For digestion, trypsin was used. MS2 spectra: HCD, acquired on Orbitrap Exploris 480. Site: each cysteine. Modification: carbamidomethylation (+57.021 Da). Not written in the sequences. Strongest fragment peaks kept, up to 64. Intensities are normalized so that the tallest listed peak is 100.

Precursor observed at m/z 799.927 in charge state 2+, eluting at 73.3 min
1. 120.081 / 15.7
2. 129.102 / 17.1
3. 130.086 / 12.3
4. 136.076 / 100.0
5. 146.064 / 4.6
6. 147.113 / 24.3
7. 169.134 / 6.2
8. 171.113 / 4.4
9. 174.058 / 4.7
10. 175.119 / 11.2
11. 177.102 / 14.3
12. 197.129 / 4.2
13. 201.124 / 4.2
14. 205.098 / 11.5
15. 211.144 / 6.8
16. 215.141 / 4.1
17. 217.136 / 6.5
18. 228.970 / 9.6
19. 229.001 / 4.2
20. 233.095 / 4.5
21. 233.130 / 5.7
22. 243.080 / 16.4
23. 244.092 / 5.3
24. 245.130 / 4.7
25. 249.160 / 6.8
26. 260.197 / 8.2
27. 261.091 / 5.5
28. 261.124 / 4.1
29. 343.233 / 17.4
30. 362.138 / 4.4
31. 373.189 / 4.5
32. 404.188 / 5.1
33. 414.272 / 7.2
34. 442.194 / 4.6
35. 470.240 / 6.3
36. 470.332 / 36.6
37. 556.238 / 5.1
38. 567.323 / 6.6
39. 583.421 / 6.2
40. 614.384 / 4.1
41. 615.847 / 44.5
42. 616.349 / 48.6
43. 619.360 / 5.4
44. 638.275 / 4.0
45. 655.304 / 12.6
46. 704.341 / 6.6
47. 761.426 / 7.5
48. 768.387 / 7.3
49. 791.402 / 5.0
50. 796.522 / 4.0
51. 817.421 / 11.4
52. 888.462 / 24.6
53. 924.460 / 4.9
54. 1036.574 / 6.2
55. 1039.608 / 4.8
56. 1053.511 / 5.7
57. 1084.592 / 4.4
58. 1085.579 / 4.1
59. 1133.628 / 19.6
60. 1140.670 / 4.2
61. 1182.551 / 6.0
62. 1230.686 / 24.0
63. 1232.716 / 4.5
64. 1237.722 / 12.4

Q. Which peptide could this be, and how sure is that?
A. {"(+42.01)-SMTPTNENVIPLIK": "firm"}

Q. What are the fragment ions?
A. y1-H2O at 129.102, y1-NH3 at 130.086, y1 at 147.113, a2 at 233.095, b2-H2O at 243.080, y2 at 260.197, b2 at 261.091, b3 at 362.138, int(PTNE) at 442.194, y4 at 470.332, int(PTNEN) at 556.238, y5 at 583.421, y11(2+) at 619.360, int(PTNENV) at 655.304, precursor-NH3(2+) at 791.402, y7 at 796.522, y9 at 1039.608, y10 at 1140.670, y11 at 1237.722

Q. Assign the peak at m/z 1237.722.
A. Assignment for m/z 1237.722: y11, i.e. the last 11 residues (PTNENVIPLIK), charge 1+.

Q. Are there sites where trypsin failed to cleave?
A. No.

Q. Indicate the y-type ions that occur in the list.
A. y1, y2, y4, y5, y7, y9, y10 and y11.

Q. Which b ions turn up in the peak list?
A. b2 and b3.